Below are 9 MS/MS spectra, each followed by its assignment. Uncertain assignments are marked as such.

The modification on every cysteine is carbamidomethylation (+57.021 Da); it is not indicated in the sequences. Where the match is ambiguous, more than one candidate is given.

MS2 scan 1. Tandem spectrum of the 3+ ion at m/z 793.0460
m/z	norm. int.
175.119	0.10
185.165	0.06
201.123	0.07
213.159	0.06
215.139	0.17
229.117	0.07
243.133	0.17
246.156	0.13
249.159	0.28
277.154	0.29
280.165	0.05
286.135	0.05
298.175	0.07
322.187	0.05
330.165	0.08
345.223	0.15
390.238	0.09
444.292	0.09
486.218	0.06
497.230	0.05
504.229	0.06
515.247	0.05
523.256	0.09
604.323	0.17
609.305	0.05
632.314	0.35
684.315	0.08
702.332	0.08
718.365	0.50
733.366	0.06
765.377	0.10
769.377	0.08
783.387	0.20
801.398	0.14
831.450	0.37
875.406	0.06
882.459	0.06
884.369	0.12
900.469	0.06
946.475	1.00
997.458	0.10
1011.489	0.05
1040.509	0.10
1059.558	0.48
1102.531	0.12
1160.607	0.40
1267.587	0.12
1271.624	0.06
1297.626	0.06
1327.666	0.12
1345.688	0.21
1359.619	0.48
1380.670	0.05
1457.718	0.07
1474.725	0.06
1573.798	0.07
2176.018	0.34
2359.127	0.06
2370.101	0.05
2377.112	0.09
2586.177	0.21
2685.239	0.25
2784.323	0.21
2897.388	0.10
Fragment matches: {"y1 +R": 175.119, "y2 +F": 322.187, "y8": 884.369, "y9 +I": 997.458, "b10": 1267.587, "b11 +I": 1380.670, "parent": 2377.112}
Leading candidate: EMYK(me)TDLEKDIISDTSGDFR, probability 15%; EMYKTDLEK(me)DIISDTSGDFR, probability 15%
Neutral mass: 2376.116 Da

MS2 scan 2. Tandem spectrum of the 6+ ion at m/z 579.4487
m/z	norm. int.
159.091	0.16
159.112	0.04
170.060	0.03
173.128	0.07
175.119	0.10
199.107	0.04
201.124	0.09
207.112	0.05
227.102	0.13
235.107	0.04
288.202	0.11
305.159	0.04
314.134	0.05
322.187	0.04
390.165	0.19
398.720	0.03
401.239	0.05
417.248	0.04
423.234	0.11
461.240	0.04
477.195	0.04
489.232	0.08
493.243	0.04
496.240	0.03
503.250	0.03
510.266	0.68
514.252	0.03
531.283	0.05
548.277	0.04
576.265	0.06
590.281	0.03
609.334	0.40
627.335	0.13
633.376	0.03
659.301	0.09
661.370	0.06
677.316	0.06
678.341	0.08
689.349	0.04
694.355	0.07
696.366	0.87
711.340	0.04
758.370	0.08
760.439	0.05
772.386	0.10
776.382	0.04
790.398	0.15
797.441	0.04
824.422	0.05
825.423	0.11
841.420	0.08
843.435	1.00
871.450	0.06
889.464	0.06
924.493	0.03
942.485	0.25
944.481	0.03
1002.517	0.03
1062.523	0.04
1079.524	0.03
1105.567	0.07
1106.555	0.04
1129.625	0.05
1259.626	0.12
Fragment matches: nothing assigned
Leading candidate: no peptide assigned
Neutral mass: 3470.649 Da

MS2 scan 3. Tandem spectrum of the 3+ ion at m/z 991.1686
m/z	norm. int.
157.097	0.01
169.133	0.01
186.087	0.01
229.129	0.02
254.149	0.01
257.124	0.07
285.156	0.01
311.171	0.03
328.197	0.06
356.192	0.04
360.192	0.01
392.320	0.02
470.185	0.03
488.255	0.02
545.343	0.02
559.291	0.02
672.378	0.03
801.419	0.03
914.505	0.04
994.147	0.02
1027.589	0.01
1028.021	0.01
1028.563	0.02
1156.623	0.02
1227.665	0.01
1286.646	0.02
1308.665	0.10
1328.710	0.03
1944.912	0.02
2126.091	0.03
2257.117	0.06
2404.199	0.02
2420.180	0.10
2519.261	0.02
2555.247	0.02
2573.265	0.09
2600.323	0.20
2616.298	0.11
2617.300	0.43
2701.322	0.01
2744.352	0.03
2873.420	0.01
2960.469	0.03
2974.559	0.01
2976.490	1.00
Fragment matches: {"y5": 488.255, "y6 +A": 559.291, "y7 +L": 672.378, "y8 +E": 801.419, "y9 +L": 914.505, "y10 +I": 1027.589, "y11 +E": 1156.623, "y12 +A": 1227.665, "y13 +T": 1328.710, "y19^2": 1028.021, "y20 +A": 2126.091, "y21 +M": 2257.117, "y22 +Y": 2420.180, "y23 +V": 2519.261, "y24 +P": 2616.298, "y24^2": 1308.665, "y26 +GA": 2744.352, "b2 +VG": 157.097, "b4 +AG": 285.156, "b5 +A": 356.192, "b19": 1944.912, "y2-NH3": 229.129, "a5": 328.197, "internal GAG": 186.087, "internal NAA": 257.124, "internal PVY": 360.192}
Leading candidate: VGAGAPVYMAAVLEYLTAEILELAGNAAR + a calcium ion in place of two protons (+37.947 Da) (site open), probability 90%
Neutral mass: 2970.484 Da

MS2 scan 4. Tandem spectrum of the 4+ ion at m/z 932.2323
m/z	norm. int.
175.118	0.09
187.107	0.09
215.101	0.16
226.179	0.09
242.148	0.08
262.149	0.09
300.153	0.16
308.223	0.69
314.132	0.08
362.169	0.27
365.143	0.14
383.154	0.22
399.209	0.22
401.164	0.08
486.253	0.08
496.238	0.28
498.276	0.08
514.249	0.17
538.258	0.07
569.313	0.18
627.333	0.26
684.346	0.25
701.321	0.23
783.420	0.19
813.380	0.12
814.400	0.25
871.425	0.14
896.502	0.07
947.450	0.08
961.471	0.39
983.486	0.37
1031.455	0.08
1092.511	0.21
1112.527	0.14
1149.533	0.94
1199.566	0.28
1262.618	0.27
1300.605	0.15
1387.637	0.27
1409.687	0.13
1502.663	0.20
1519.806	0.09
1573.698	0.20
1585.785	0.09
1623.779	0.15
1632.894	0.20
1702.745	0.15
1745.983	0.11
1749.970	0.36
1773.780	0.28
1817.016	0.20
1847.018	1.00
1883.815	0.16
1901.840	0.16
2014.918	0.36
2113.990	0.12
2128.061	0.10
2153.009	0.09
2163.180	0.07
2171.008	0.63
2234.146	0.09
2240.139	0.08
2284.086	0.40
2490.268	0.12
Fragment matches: nothing assigned
Leading candidate: no confident match
Neutral mass: 3724.900 Da

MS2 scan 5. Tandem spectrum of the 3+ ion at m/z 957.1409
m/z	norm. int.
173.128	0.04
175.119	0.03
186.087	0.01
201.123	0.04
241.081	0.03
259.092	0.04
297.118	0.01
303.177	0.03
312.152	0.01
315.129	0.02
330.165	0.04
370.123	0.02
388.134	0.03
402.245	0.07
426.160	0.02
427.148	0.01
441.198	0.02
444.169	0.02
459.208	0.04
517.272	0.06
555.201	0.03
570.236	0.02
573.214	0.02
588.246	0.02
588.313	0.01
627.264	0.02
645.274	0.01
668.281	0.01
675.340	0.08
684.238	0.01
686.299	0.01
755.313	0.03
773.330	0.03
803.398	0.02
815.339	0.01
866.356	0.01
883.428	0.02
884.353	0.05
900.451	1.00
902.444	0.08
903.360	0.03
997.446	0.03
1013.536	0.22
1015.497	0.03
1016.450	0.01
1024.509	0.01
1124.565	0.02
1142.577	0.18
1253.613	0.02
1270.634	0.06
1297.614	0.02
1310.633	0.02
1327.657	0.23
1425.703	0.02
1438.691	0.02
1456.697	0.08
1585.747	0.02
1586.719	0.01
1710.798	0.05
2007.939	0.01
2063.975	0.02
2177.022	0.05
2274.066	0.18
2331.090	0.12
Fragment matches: {"y1 +R": 175.119, "y3 +GA": 303.177, "y12": 1024.509, "y15 +GES": 1297.614, "y16 +K": 1425.703, "y19 +P(ox)GD": 1710.798, "y24": 2063.975, "y25 +P(ox)": 2177.022, "y26 +P": 2274.066, "y27 +G": 2331.090, "b12-H2O": 1013.536}
Leading candidate: GLTGPIGPP(ox)GPAGAP(ox)GDKGESGPSGPAGPTGAR, probability 35%
Neutral mass: 2868.401 Da

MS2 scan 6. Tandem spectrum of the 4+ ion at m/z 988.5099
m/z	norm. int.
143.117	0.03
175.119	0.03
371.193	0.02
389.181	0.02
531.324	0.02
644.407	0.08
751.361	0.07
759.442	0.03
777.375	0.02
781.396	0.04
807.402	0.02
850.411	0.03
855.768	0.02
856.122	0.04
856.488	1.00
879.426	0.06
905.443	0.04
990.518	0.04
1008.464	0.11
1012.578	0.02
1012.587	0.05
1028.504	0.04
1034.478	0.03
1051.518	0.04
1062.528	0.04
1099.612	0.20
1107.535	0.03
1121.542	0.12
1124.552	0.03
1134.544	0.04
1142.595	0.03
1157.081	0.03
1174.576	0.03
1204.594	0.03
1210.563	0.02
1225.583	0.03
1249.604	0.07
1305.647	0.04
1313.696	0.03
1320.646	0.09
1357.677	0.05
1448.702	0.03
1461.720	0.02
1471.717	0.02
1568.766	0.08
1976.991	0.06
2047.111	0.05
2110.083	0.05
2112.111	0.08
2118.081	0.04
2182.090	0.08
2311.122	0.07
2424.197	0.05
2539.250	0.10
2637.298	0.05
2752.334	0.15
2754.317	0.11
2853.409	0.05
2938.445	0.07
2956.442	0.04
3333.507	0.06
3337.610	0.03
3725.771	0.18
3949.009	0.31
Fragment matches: {"y1 +R": 175.119, "y5": 531.324, "y6 +L": 644.407, "y7 +D": 759.442, "y8 +P": 856.488, "y9 +K(fo)": 1012.578, "y10 +S": 1099.612, "y12 +DV": 1313.696, "b6": 751.361, "b7 +Q": 879.426, "b8 +E": 1008.464, "b9 +L": 1121.542, "b10 +Q": 1249.604, "b11 +A": 1320.646, "b12 +Q": 1448.702, "b13^2 +I": 781.396, "b19": 2311.122, "b20 +I": 2424.197, "b21 +D": 2539.250, "b30^3": 1174.576, "b25-NH3^2": 1461.720, "internal EIQ": 371.193}
Leading candidate: LHEEEIQELQAQIQEQHVQIDVDVSK(fo)PDLTAALR, probability 90%
Bonds covered: 20 of 33
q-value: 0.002
Neutral mass: 3950.010 Da
Residues whose order the peaks leave open: L1-I6, Q14-Q19, D23-V24, A31-L33

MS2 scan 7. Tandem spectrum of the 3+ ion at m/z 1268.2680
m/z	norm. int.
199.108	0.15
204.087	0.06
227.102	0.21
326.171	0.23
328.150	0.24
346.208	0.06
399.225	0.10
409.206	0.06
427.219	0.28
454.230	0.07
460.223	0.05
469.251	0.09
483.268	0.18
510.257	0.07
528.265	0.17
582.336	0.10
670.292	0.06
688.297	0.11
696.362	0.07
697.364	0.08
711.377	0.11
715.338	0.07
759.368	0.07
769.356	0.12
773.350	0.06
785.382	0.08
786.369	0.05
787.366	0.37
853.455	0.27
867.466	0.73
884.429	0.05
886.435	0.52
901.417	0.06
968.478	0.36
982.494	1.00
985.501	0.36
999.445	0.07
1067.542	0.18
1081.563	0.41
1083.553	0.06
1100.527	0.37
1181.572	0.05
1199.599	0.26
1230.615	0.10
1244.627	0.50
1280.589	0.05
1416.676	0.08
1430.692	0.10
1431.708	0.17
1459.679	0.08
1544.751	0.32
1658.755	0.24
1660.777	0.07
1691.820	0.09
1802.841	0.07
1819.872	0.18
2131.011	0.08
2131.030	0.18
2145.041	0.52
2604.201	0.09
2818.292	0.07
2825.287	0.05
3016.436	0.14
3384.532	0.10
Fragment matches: nothing assigned
Leading candidate: none found
Neutral mass: 3801.782 Da

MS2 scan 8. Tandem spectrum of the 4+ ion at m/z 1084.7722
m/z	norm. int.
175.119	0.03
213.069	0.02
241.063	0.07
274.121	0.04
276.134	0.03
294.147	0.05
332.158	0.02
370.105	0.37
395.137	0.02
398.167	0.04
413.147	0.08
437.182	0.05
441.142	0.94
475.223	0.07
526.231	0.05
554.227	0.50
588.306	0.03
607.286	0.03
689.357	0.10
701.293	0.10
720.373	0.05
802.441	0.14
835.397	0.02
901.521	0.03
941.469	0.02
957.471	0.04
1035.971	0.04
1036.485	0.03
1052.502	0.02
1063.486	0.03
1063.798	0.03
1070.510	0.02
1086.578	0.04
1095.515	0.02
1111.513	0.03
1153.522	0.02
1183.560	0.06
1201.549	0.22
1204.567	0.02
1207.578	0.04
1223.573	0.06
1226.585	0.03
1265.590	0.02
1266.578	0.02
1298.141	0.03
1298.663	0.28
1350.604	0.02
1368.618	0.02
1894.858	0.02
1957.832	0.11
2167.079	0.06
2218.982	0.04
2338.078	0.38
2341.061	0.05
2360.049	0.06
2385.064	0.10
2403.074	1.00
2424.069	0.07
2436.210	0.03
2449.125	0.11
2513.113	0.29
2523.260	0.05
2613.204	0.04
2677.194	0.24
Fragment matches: {"y1 +R": 175.119, "y4 +GNE": 475.223, "y5 +I": 588.306, "y6 +T": 689.357, "y7 +I": 802.441, "y8 +V": 901.521, "y10 +GQ": 1086.578, "y12 +PD": 1298.663, "y22": 2436.210, "y23 +S": 2523.260, "b2 +LC": 274.121, "b3 +Y": 437.182, "b5 +VA": 607.286, "b6 +L": 720.373, "b7 +D": 835.397, "b9 +FE": 1111.513, "b11 +NE(me)": 1368.618, "b11-H2O": 1350.604}
Leading candidate: LCYVALDFENE(me)MATAASSSSLEK(me)SYELPDGQVITIGNER, probability 20%; LCYVALDFENE(me)MATAASSSSLEKSYE(me)LPDGQVITIGNER, probability 5%
Neutral mass: 4335.060 Da

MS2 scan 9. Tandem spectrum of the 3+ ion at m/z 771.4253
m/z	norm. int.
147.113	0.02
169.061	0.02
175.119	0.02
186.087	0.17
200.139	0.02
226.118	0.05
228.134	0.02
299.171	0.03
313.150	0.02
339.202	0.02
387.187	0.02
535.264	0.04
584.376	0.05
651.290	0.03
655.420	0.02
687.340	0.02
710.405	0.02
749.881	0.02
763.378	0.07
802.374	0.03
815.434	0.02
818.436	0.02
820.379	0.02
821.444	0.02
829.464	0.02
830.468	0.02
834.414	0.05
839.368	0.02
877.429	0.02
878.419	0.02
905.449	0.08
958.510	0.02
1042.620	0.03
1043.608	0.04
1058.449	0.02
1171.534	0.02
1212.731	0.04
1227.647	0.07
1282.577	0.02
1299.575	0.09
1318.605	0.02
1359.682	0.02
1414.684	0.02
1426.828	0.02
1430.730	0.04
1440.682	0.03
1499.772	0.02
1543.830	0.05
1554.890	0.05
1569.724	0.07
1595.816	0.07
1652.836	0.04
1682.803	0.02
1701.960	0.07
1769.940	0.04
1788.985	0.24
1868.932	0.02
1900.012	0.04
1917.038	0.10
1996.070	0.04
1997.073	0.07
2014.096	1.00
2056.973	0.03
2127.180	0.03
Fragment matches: {"y1 +K": 147.113, "y5": 584.376, "y6 +A": 655.420, "y12": 1212.731, "y14 +VD": 1426.828, "y15 +Q": 1554.890, "y16 +F": 1701.960, "y17 +S": 1788.985, "y18 +Q": 1917.038, "y19 +P": 2014.096, "y20 +L": 2127.180, "b2 +AN": 186.087, "b3 +L": 299.171, "b13": 1430.730, "y18-NH3": 1900.012, "y19-H2O": 1996.070, "y19-NH3": 1997.073, "b2-NH3": 169.061, "internal NL-CO": 200.139, "internal PQ": 226.118, "internal NL": 228.134, "internal PQS": 313.150, "internal LPQ": 339.202}
Leading candidate: ANLPQSFQVDTSK(me)AGVAPLQVK, probability 85%
Bonds covered: 12 of 21
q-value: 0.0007
Neutral mass: 2311.254 Da
Residues whose order the peaks leave open: A1-N2, V9-D10, T11-K13, A14-V16, P18-V21

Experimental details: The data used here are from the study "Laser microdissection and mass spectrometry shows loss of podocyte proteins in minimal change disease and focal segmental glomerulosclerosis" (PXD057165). The sample was taken from Homo sapiens. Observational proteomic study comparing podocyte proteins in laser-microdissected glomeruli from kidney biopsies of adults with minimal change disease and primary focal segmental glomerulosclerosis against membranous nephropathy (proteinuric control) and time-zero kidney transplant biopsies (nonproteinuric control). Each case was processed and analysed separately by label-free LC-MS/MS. FFPE kidney sections on PEN slides, deparaffinized; glomeruli laser-microdissected; proteins extracted by heating at 98°C in Tris/zwittergent, reduced with TCEP, alkylated with iodoacetamide, digested with trypsin/LysC; label-free LC-MS/MS on Q Exactive. Recorded for this sample: material: kidney glomeruli (laser-microdissected, FFPE biopsy); clinical group: membranous nephropathy. The proteins underwent trypsin digestion. Recorded on Q Exactive.